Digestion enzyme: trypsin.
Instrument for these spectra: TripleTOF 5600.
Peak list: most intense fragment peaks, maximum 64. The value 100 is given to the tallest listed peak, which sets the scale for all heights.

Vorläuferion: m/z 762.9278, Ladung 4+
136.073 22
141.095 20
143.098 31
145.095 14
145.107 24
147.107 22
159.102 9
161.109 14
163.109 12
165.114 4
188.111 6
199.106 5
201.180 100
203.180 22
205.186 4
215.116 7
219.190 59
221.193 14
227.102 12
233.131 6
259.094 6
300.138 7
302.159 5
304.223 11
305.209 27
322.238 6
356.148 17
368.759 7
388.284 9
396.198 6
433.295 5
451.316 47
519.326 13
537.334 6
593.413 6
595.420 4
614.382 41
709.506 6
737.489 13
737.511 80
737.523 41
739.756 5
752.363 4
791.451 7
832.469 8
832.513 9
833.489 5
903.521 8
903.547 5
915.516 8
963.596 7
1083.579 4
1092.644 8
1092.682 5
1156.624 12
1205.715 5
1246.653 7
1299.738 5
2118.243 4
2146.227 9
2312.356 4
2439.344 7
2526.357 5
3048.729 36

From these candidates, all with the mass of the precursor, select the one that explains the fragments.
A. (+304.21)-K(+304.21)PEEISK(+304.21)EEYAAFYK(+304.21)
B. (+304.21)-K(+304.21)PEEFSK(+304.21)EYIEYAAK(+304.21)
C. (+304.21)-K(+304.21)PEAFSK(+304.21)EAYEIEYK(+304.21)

Option A. Number of matched b and y ions: 11 for A, 6 for B and 6 for C.

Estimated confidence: firm
Marked peaks: 737.511 b1 | 451.316 y1 | 614.382 y2 | 3048.729 p | 136.073 Imm-Y | 1156.624 y14++ | 2146.227 b10 | 1092.644 b4 | 903.521 y5 | 963.596 b3 | 709.506 a1 | 1205.715 b5 | 739.756 b11+++ | 1299.738 b14++